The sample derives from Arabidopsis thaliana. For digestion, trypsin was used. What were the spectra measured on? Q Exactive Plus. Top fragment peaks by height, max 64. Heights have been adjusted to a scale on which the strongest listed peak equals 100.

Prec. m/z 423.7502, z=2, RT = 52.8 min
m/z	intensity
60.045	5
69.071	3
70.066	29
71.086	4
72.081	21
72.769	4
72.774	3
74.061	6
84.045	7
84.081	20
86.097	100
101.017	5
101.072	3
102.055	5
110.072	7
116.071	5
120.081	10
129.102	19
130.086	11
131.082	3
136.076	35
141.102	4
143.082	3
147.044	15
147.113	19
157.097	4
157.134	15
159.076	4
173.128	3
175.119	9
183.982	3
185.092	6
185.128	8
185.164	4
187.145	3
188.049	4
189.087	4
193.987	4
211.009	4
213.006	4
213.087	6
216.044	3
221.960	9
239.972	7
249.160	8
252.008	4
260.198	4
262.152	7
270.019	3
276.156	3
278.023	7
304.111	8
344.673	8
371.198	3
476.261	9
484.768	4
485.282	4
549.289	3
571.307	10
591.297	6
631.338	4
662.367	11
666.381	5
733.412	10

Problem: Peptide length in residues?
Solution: 8 amino acid residues.

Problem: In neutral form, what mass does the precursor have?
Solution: In daltons, 845.486, from (m/z − 1.00728) × 2.

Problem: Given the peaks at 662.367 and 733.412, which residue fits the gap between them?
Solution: The gap is 71.045, which matches alanine (A), residue mass 71.037.

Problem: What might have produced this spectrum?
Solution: IALSSVEK
Match confidence: fairly high, 95%

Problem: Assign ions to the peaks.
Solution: imm S at 60.045, imm V at 72.081, imm E-H2O at 84.045, imm K-NH3 at 84.081, imm L/I at 86.097, imm E at 102.055, y1-H2O at 129.102, y1-NH3 at 130.086, y1 at 147.113, a2 at 157.134, b2 at 185.128, y2 at 276.156, y5 at 549.289, y6 at 662.367, y7 at 733.412

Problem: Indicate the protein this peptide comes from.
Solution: (thale cress) hypothetical protein (At5g53310, A0A178UGH0), residues 120 to 127; it is shared, with other genes numbering 1.

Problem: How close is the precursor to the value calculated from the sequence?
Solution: The m/z calculates to 423.7502, so the error is 0.0 ppm.